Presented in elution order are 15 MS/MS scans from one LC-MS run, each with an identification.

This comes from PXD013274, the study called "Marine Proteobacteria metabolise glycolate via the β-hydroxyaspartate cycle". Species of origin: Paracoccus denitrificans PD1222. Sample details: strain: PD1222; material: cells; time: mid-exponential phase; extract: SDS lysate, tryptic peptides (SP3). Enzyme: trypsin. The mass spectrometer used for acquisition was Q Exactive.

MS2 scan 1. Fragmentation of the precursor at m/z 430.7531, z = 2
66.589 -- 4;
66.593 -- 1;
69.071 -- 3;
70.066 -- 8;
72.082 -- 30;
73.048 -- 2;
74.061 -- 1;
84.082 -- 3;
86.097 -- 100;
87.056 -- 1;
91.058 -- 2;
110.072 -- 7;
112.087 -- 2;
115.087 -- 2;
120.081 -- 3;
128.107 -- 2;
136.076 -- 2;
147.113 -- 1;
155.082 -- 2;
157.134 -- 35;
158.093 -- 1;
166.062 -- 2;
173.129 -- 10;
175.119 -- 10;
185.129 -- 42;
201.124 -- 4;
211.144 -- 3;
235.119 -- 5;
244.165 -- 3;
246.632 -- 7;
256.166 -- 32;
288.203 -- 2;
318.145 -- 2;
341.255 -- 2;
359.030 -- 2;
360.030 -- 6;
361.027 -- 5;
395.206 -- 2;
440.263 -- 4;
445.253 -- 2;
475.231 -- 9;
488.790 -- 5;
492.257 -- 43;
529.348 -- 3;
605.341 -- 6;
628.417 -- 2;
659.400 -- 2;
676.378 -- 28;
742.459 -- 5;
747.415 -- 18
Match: IAALPGYR (confidence 0.99)
Mods: none
Formula: C40H65N11O10
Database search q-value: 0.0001
Protein: Glutathione S-transferase, C-terminal domain (Pden_3618, A1B841)
Precursor neutral mass: 859.492 Da
Marked peaks: imm. P at 70.066; imm. L/I at 86.097; imm. R-NH3 at 112.087; imm. Y at 136.076; int(PG) at 155.082; a2 at 157.134; y1-NH3 at 158.093; y1 at 175.119; b2 at 185.129; int(LP) at 211.144; y4(2+) at 246.632; b3 at 256.166; int(PGY) at 318.145; y3 at 395.206; y4-NH3 at 475.231; y4 at 492.257; y5 at 605.341; y6 at 676.378; y7 at 747.415

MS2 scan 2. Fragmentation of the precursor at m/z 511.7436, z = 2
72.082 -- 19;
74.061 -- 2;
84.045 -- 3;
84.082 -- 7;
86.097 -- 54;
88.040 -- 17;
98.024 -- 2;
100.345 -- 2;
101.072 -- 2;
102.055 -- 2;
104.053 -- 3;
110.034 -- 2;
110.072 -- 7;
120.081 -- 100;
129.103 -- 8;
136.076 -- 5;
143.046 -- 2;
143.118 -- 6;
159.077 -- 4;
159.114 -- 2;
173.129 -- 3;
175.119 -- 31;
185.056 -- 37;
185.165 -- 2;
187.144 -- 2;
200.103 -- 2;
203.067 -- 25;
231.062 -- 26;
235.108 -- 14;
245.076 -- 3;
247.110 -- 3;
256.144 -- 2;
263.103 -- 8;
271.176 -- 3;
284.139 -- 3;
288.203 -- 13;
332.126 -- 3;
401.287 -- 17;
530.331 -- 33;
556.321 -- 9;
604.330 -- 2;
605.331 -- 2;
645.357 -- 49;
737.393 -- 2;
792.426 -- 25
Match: DDFDELIR (confidence 0.99)
Mods: none
Formula: C44H67N11O17
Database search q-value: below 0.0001
Protein: Transcriptional regulator, MarR family (Pden_3047, A1B6I4)
Precursor neutral mass: 1021.473 Da
Marked peaks: imm. E-H2O at 84.045; imm. L/I at 86.097; a1 at 88.040; imm. E at 102.055; imm. F at 120.081; y1 at 175.119; a2 at 203.067; b2 at 231.062; int(DF-CO) at 235.108; int(DE) at 245.076; int(DF) at 263.103; y2-NH3 at 271.176; y2 at 288.203; y3 at 401.287; y4 at 530.331; y5 at 645.357; y6 at 792.426

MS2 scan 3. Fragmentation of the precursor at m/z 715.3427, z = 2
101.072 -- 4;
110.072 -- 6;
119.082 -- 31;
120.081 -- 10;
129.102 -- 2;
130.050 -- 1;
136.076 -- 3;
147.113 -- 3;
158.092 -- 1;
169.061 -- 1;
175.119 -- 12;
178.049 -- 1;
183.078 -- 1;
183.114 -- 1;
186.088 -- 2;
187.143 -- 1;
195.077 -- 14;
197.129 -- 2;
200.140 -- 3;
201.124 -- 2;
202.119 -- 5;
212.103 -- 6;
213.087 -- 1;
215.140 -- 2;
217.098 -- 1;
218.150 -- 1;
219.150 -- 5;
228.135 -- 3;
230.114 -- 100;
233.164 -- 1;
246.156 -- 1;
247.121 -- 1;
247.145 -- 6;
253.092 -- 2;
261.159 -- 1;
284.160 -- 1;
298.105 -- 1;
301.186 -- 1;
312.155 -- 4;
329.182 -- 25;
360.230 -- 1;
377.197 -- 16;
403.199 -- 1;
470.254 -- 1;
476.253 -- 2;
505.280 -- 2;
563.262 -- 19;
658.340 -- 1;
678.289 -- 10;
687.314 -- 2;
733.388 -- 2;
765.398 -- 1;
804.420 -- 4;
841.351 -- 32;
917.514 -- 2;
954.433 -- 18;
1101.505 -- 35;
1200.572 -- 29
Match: TQVFLYDADMAR (confidence 0.99)
Mods: none
Formula: C63H96N16O20S
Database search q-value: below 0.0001
Protein: Aconitase (Pden_4567, A1BAT6)
Precursor neutral mass: 1428.671 Da
Marked peaks: imm. Q at 101.072; imm. F at 120.081; imm. Y at 136.076; y1-NH3 at 158.092; y1 at 175.119; int(QV-CO) at 200.140; a2 at 202.119; b2-H2O at 212.103; b2-NH3 at 213.087; int(VF-CO) at 219.150; int(QV) at 228.135; b2 at 230.114; int(FL-CO) at 233.164; y2 at 246.156; int(VF) at 247.145; int(FL) at 261.159; a3 at 301.186; b3-NH3 at 312.155; b3 at 329.182; int(VFL) at 360.230; y3 at 377.197; b4 at 476.253; y5 at 563.262; y6 at 678.289; y7 at 841.351; y8 at 954.433; y9 at 1101.505; y10 at 1200.572

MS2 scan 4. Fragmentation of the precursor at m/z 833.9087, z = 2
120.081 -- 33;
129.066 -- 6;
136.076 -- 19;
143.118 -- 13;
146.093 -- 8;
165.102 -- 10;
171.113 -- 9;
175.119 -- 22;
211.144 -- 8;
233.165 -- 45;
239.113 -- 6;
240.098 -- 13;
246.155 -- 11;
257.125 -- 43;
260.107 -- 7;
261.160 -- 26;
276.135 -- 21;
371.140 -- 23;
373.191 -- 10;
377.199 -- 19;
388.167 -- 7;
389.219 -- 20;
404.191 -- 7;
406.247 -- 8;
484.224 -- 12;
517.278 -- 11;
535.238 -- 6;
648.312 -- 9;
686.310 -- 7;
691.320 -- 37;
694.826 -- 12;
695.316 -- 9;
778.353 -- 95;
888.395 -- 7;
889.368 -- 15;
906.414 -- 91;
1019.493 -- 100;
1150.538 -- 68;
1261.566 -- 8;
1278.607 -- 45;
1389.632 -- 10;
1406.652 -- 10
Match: LFQQMLQSGQEMAR (confidence 0.99)
Mods: none
Formula: C70H115N21O22S2
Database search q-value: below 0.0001
Precursor neutral mass: 1665.803 Da
Marked peaks: imm. F at 120.081; y1 at 175.119; a2 at 233.165; y2 at 246.155; int(QQ) at 257.125; int(QM) at 260.107; b2 at 261.160; int(FQ) at 276.135; int(QML) at 373.191; y3 at 377.199; int(QQM) at 388.167; b3 at 389.219; int(FQQ) at 404.191; b4 at 517.278; int(FQQM) at 535.238; b5 at 648.312; y6 at 691.320; y12-H2O(2+) at 694.826; y12-NH3(2+) at 695.316; y7 at 778.353; y8-H2O at 888.395; y8 at 906.414; y9 at 1019.493; y10 at 1150.538; y11-NH3 at 1261.566; y11 at 1278.607; y12-NH3 at 1389.632; y12 at 1406.652

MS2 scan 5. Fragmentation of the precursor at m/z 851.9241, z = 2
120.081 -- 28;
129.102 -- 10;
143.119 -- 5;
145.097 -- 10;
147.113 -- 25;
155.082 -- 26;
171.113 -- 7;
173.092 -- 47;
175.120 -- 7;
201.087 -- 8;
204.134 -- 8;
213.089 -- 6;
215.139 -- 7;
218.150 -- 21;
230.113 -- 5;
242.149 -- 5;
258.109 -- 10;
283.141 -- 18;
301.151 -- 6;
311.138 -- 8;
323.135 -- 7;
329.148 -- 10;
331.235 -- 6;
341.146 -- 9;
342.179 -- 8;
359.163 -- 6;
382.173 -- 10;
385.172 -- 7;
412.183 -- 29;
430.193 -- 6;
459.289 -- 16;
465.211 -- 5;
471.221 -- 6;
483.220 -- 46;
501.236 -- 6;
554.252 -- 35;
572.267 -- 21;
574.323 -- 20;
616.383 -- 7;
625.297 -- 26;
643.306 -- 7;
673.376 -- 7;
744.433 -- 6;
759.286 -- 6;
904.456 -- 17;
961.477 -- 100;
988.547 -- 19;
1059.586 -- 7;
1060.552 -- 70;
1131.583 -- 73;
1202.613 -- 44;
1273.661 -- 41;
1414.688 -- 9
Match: TAEGAAAAVGC[Carbamidomethyl]AVDQIAK (confidence 0.99)
Mods: carbamidomethylation on C11
Formula: C70H119N21O26S
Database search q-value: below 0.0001
Protein: YbaK/prolyl-tRNA synthetase associated region (Pden_2512, A1B505)
Precursor neutral mass: 1701.834 Da
Marked peaks: y1-H2O at 129.102; int(AV-CO) at 143.119; a2 at 145.097; y1 at 147.113; b2-H2O at 155.082; int(AV) at 171.113; b2 at 173.092; int(AE) at 201.087; y2 at 218.150; int(QI) at 242.149; int(AEG) at 258.109; int(AEGA) at 329.148; y3 at 331.235; b4-H2O at 341.146; b4 at 359.163; b5-H2O at 412.183; b5 at 430.193; y4 at 459.289; b6-H2O at 483.220; b6 at 501.236; b7-H2O at 554.252; b7 at 572.267; y5 at 574.323; b8-H2O at 625.297; b8 at 643.306; y7 at 744.433; y8 at 904.456; y9 at 961.477; y10 at 1060.552; y11 at 1131.583; y12 at 1202.613; y13 at 1273.661

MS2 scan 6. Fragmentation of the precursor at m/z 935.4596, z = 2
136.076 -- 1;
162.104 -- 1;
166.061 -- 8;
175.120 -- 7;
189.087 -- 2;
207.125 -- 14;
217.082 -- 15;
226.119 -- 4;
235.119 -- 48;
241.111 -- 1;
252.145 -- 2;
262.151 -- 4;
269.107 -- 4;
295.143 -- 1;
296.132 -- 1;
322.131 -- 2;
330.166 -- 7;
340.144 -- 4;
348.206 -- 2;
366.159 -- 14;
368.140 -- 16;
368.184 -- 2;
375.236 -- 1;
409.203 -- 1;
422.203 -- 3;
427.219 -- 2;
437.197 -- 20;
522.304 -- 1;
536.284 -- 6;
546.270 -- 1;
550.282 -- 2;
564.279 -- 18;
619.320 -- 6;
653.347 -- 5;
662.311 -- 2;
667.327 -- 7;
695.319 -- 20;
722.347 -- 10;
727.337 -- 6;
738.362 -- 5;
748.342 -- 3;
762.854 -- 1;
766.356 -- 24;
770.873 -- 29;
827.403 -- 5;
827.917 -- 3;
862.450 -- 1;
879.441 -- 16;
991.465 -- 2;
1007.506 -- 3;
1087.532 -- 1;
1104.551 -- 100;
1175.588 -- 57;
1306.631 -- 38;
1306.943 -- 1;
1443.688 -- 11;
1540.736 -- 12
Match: SELPHMAPQPEMFISR (confidence 0.90)
Mods: none
Formula: C82H128N22O24S2
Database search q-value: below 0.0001
Protein: 3-mercaptopyruvate sulfurtransferase (Pden_0631, A1AZP9)
Precursor neutral mass: 1868.905 Da
Marked peaks: y1 at 175.120; a2 at 189.087; int(PH-CO) at 207.125; b2 at 217.082; int(PQ) at 226.119; int(PH) at 235.119; int(HM-CO) at 241.111; y2 at 262.151; int(HM) at 269.107; b3 at 330.166; int(HMA) at 340.144; int(LPH) at 348.206; int(PHM) at 366.159; y3 at 375.236; b4 at 427.219; int(PHMA) at 437.197; y4 at 522.304; a5 at 536.284; b5-H2O at 546.270; b5 at 564.279; y5 at 653.347; int(PHMAPQ) at 662.311; a6 at 667.327; b6 at 695.319; y12(2+) at 722.347; a7 at 738.362; b13(2+) at 748.342; b7 at 766.356; y13(2+) at 770.873; y7 at 879.441; b9 at 991.465; y8 at 1007.506; y9-NH3 at 1087.532; y9 at 1104.551; y10 at 1175.588; y11 at 1306.631; y12 at 1443.688; y13 at 1540.736

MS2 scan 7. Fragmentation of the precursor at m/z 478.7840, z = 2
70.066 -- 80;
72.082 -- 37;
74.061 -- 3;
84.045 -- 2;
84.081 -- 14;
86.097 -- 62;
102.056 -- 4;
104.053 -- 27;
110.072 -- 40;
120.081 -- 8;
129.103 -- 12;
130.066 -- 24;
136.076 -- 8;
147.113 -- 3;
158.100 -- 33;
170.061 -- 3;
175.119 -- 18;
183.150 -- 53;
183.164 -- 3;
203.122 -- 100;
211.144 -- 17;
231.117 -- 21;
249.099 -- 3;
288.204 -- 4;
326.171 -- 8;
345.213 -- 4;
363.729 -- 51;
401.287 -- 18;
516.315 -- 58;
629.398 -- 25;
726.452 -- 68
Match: MVPIDILR (confidence 0.99)
Mods: none
Formula: C43H77N11O11S
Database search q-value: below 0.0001
Protein: Methyltransferase (Pden_2101, A1B3U9)
Precursor neutral mass: 955.553 Da
Marked peaks: imm. P at 70.066; imm. V at 72.082; imm. L/I at 86.097; imm. M at 104.053; y1 at 175.119; int(PI-CO) at 183.150; a2 at 203.122; int(PI) at 211.144; b2 at 231.117; y2 at 288.204; int(PID) at 326.171; y6(2+) at 363.729; y3 at 401.287; y4 at 516.315; y5 at 629.398; y6 at 726.452

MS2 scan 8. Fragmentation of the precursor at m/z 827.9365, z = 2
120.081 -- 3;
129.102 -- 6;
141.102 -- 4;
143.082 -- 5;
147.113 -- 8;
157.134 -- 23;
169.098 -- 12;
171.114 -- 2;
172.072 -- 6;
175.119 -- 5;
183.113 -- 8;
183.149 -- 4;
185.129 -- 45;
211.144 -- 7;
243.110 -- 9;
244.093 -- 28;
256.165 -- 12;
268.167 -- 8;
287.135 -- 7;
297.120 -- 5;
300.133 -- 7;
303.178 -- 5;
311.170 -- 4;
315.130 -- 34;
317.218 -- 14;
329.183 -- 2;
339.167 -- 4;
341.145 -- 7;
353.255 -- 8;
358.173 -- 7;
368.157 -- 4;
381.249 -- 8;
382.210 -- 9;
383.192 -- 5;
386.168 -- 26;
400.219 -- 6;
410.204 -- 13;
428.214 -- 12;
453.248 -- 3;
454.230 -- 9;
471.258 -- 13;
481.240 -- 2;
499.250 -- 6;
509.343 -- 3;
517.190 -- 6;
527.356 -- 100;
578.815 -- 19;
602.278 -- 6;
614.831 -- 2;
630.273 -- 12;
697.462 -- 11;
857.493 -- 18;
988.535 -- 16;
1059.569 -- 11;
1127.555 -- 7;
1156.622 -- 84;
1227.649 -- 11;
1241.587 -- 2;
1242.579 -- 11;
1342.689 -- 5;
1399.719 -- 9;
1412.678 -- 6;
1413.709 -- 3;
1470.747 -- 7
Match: IAAGDAPAMC[Carbamidomethyl]GIPLGIK (confidence 0.99)
Mods: carbamidomethylation on C10
Formula: C72H123N19O21S2
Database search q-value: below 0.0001
Protein: Glutamyl-tRNA(Gln) amidotransferase subunit A (gatA, A1AZJ4)
Precursor neutral mass: 1653.858 Da
Marked peaks: y1-H2O at 129.102; int(AP-CO) at 141.102; int(AA) at 143.082; y1 at 147.113; a2 at 157.134; int(AP) at 169.098; int(GI) at 171.114; int(IP-CO) at 183.149; b2 at 185.129; int(IP) at 211.144; int(AGD) at 244.093; b3 at 256.165; int(GIP) at 268.167; int(AAGD) at 315.130; y3 at 317.218; int(GDAP) at 341.145; int(GIPL) at 381.249; a5 at 400.219; b5-H2O at 410.204; b5 at 428.214; a6 at 471.258; b6-H2O at 481.240; b6 at 499.250; int(PAMC[Carbamidomethyl]G) at 517.190; y5 at 527.356; y11(2+) at 578.815; int(PAMC[Carbamidomethyl]GI) at 630.273; y7 at 697.462; y8 at 857.493; y9 at 988.535; y10 at 1059.569; y11 at 1156.622; y12 at 1227.649; y13 at 1342.689; y14 at 1399.719; y15 at 1470.747

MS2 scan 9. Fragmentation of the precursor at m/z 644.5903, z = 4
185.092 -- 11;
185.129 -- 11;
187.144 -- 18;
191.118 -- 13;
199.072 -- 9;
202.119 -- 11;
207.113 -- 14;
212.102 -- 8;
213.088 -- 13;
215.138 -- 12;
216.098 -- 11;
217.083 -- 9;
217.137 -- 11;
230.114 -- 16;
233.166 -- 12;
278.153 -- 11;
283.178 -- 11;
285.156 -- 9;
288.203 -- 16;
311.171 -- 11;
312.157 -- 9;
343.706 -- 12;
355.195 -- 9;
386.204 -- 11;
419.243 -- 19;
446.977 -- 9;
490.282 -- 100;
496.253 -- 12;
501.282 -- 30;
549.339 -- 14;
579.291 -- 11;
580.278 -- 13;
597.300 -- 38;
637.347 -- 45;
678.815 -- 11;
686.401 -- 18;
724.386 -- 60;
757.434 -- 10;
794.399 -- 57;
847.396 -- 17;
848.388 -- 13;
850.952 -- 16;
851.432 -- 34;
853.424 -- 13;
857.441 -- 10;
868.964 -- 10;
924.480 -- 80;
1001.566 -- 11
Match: QTGLNTIFIDAERDPFAHGFVVK (confidence 0.90)
Mods: none
Formula: C118H179N31O34
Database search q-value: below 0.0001
Protein: 4-hydroxyproline 2-epimerase (hypF, A1BBM5)
Precursor neutral mass: 2574.332 Da
Marked peaks: a2 at 202.119; b2-H2O at 212.102; b2-NH3 at 213.088; b2 at 230.114; int(GLN) at 285.156; y6(2+) at 343.706; int(TGLN) at 386.204; b5-H2O at 496.253; y9(2+) at 501.282; y5 at 549.339; b6-H2O at 597.300; y6 at 686.401; y7 at 757.434; y14(2+) at 794.399; y15(2+) at 850.952; b8-H2O at 857.441; y16(2+) at 924.480; y9 at 1001.566

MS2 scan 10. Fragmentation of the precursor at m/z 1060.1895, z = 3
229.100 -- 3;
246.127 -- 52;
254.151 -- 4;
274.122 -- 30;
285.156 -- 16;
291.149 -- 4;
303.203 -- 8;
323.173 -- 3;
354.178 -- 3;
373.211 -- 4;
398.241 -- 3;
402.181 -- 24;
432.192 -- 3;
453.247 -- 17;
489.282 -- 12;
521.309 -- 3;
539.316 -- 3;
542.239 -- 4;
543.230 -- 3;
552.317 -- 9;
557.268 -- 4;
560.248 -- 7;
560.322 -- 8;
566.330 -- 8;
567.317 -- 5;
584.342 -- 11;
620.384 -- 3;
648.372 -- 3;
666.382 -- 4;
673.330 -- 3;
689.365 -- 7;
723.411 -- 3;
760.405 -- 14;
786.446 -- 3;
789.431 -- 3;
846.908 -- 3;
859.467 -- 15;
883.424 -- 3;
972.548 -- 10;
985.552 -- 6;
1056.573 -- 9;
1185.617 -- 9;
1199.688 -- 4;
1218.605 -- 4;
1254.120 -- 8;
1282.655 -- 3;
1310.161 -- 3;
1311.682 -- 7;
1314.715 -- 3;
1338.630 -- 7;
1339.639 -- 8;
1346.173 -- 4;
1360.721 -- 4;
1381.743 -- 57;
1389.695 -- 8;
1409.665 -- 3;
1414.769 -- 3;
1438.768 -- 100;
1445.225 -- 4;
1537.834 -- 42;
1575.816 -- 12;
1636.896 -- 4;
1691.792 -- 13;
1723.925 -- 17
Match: C[Carbamidomethyl]LQSAIANAENNHNLDVDNLIVAEAWVGK (confidence 0.90)
Mods: carbamidomethylation on C1
Formula: C136H216N40O46S
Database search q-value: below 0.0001
Protein: Large ribosomal subunit protein uL22 (rplV, A1B032)
Precursor neutral mass: 3177.547 Da
Marked peaks: a2 at 246.127; b2 at 274.122; y3 at 303.203; b3 at 402.181; y4 at 489.282; b5-H2O at 542.239; b5-NH3 at 543.230; b5 at 560.248; y5 at 560.322; b6 at 673.330; y6 at 689.365; y7 at 760.405; y8 at 859.467; y9 at 972.548; y11 at 1199.688; y24(2+) at 1310.161; y12 at 1314.715
Probable second peptide in the scan: GNLLSVVGPVEAQAEAAQVLR/2 at m/z 1061.09, with b3 at 285.156; b4 at 398.241; b6 at 584.342; y7 at 786.446; y11 at 1185.617; y13 at 1381.743; y14 at 1438.768; y15 at 1537.834; y16 at 1636.896; y17 at 1723.925

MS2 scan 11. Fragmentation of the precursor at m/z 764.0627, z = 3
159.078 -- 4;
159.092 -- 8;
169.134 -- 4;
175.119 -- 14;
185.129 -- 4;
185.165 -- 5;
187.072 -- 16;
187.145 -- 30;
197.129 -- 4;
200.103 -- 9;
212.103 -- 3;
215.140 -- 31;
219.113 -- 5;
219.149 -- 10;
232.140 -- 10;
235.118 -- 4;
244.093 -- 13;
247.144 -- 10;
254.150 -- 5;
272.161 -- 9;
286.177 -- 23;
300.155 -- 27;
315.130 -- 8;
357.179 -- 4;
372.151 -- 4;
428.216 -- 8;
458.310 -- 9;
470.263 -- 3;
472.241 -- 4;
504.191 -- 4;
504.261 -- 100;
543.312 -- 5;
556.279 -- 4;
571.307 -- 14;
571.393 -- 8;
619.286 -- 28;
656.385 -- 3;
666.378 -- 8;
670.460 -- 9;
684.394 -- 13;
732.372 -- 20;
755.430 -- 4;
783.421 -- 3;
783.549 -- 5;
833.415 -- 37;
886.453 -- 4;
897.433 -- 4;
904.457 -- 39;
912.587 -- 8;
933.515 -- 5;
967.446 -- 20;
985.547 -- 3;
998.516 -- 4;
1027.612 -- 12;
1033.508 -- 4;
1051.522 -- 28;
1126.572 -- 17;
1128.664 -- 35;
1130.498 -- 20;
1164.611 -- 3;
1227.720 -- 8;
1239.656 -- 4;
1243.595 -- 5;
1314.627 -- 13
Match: LTGAEVLAQDQLFATLDPTMR (confidence 0.99)
Mods: none
Formula: C100H164N26O33S
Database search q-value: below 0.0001
Protein: GTPase HflX (hflX, A1B9J3)
Precursor neutral mass: 2289.166 Da
Marked peaks: int(TG) at 159.078; y1 at 175.119; int(LA) at 185.129; a2 at 187.145; b2-H2O at 197.129; int(AQ) at 200.103; b2 at 215.140; int(FA) at 219.113; int(QD) at 244.093; b3-H2O at 254.150; b3 at 272.161; int(ATL) at 286.177; int(AQD) at 315.130; int(DQL) at 357.179; int(QDQ) at 372.151; int(LAQD) at 428.216; b5 at 472.241; y4 at 504.261; a6 at 543.312; b6 at 571.307; y5 at 619.286; b7-H2O at 666.378; b7 at 684.394; y6 at 732.372; b8 at 755.430; y7 at 833.415; y8-H2O at 886.453; y8 at 904.457; b10 at 998.516; y9-H2O at 1033.508; y9 at 1051.522; b11 at 1126.572; y10 at 1164.611; b12 at 1239.656
Probable second peptide in the scan: GELVTDEIVIGLIR/2 at m/z 763.94, with b2 at 187.072; b3 at 300.155; y4 at 458.310; y5 at 571.393; y6 at 670.460; y7 at 783.549; y8 at 912.587; y9 at 1027.612; y10 at 1128.664

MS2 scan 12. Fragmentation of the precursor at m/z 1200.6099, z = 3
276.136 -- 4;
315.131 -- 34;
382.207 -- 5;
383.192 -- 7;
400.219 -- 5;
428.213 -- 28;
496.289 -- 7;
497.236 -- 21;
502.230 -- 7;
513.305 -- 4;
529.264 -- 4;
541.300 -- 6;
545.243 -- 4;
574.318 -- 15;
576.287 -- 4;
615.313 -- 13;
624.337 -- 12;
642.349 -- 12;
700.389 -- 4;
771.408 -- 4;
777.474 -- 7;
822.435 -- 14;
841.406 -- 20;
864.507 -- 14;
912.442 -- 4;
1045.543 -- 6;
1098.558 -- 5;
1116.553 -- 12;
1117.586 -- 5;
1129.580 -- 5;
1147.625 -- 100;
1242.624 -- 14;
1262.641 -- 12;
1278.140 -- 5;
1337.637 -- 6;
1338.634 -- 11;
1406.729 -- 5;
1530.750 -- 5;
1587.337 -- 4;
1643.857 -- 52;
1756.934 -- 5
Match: DGAALLTFQQAPEPEFQLPGGGIDPGESPLAALHR (confidence 0.90)
Mods: none
Formula: C161H247N43O51
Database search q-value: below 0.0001
Protein: NUDIX hydrolase (Pden_0494, A1AZB2)
Precursor neutral mass: 3598.808 Da
Marked peaks: int(FQ) at 276.136; b4 at 315.131; int(PGGGI) at 382.207; int(GIDP) at 383.192; a5 at 400.219; b5 at 428.213; int(PGGGID) at 497.236; int(PEFQ) at 502.230; a6 at 513.305; b6 at 541.300; y11(2+) at 574.318; int(PEFQL) at 615.313; b7-H2O at 624.337; b7 at 642.349; b8-H2O at 771.408; y7 at 777.474; y17(2+) at 822.435; y8 at 864.507; b10 at 1045.543; b11-H2O at 1098.558; b11 at 1116.553; y22(2+) at 1129.580; y11 at 1147.625; y24(2+) at 1242.624; y12 at 1262.641; y25(2+) at 1278.140; y17 at 1643.857; y18 at 1756.934

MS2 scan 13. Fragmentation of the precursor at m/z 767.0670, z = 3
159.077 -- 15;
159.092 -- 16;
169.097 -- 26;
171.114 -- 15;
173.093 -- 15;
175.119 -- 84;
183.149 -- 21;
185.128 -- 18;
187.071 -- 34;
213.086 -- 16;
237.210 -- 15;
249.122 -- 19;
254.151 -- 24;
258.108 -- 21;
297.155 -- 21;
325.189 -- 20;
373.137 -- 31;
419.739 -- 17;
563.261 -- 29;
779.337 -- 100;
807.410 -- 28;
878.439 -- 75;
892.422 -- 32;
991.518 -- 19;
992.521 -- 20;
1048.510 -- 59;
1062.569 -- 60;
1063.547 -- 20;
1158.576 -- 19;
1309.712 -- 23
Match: LGTAVLMISHDLGVISELC[Carbamidomethyl]DR (confidence 0.90)
Mods: carbamidomethylation on C19
Formula: C98H167N27O32S2
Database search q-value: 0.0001
Protein: Oligopeptide/dipeptide ABC transporter, ATPase subunit (Pden_0236, A1AYK6)
Precursor neutral mass: 2298.179 Da
Marked peaks: int(GT) at 159.077; b2 at 171.114; int(TA) at 173.093; y1 at 175.119; b3-H2O at 254.151; b4-H2O at 325.189; y4 at 563.261; y6 at 779.337; y14(2+) at 807.410; y7 at 892.422; y9 at 1048.510

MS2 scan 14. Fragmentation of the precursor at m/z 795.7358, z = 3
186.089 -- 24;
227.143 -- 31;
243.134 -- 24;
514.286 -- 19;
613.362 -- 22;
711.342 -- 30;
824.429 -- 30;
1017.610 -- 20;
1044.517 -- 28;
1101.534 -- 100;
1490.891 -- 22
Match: SALEIVESIENVGGYINAYTSR (confidence 0.90)
Mods: none
Formula: C104H165N27O37
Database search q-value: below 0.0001
Protein: Peptidase M16 domain protein (Pden_4314, A1BA34)
Precursor neutral mass: 2384.186 Da
Marked peaks: int(NA) at 186.089; int(LE) at 243.134; b5 at 514.286; b6 at 613.362; y6 at 711.342; y7 at 824.429; y9 at 1044.517; y10 at 1101.534

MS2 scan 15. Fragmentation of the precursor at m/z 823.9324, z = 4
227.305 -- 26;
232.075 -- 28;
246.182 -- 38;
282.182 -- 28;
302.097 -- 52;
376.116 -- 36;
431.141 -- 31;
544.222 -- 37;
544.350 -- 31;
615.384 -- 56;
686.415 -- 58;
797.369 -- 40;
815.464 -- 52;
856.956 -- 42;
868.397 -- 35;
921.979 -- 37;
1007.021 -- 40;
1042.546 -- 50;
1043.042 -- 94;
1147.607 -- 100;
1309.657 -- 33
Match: DGEELATVALPIAGLMSDRPAAEVAEAAQGIVK (confidence 0.90)
Mods: none
Formula: C142H238N38O49S
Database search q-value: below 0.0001
Protein: Adenine deaminase (ade, A1B5X6)
Precursor neutral mass: 3291.700 Da
Marked peaks: y2 at 246.182; int(ALP) at 282.182; b3 at 302.097; b4 at 431.141; b5 at 544.222; y5 at 544.350; y6 at 615.384; y7 at 686.415; b8-H2O at 797.369; y8 at 815.464; b9-H2O at 868.397; y18(2+) at 921.979; y20(2+) at 1007.021; y21(2+) at 1042.546; y21(2+) 13C at 1043.042; y23(2+) at 1147.607